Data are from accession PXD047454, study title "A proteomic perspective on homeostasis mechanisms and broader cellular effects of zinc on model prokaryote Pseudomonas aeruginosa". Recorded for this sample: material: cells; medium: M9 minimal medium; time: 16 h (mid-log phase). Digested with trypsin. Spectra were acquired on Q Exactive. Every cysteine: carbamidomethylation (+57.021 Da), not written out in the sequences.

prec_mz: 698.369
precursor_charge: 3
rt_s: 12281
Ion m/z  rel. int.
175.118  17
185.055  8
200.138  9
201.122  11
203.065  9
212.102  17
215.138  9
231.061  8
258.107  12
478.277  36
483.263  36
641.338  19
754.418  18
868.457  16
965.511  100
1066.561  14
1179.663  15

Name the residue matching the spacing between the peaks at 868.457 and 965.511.
The distance between the peaks is 97.054, which fits the residue mass of proline (P), 97.053.

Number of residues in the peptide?
Residues: 19.

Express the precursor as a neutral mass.
2092.085 Da, from (m/z − 1.00728) × 3.

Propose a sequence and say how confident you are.
* DDIGEALSLLTPNLYGFVR, almost certain, 99%

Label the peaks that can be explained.
* 175.118 = y1
* 201.122 = internal LS
* 203.065 = a2
* 212.102 = internal PN
* 215.138 = internal LT
* 231.061 = b2
* 258.107 = internal GEA
* 478.277 = y4
* 483.263 = y8(2+)
* 641.338 = y5
* 754.418 = y6
* 868.457 = y7
* 965.511 = y8
* 1066.561 = y9
* 1179.663 = y10

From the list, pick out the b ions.
b2.

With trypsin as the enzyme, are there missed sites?
No site was missed.

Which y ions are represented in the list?
y1, y4, y5, y6, y7, y8, y9 and y10.